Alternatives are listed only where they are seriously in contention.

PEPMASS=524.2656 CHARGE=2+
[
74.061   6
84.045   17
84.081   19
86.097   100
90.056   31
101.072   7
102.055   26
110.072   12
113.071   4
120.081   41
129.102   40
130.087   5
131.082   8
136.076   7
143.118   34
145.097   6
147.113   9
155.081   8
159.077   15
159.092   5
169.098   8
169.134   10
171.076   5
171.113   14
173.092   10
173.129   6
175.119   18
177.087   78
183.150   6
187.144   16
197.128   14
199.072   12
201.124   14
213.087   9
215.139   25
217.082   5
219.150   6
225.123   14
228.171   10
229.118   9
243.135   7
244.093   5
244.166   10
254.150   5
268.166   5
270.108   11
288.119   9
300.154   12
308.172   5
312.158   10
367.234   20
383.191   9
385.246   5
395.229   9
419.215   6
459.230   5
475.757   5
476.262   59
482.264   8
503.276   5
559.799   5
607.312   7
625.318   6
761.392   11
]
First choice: ELGIETVESA (prob. 90%)
Formula: C44H74N10O19
Calculated monoisotopic mass: 1046.5132 Da
Precursor error: +3.3 ppm
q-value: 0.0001
Source protein: Large ribosomal subunit protein uL29 (rpmC, A0ABY6IA89)
Position in protein: 65-74
Taxon: Streptomyces peucetius
Stretches of unproven order: E1-L2, I4-E8
Fragment annotation: 90.056 (y1 +A) | 177.087 (y2 +S) | 243.135 (b2 +EL) | 300.154 (b3 +G) | 159.077 (y2-H2O) | 288.119 (y3-H2O) | 225.123 (b2-H2O) | 395.229 (b4-H2O) | 625.318 (b6-H2O) | 102.055 (a1) | 215.139 (a2) | 74.061 (imm(T)) | 84.045 (imm(E-H2O)) | 86.097 (imm(L/I))

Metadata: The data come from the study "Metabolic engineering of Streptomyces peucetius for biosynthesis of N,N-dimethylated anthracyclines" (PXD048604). This one is from Streptomyces peucetius subsp. caesius. Proteolysis was carried out with trypsin. Spectra were recorded on Q Exactive HF using HCD fragmentation.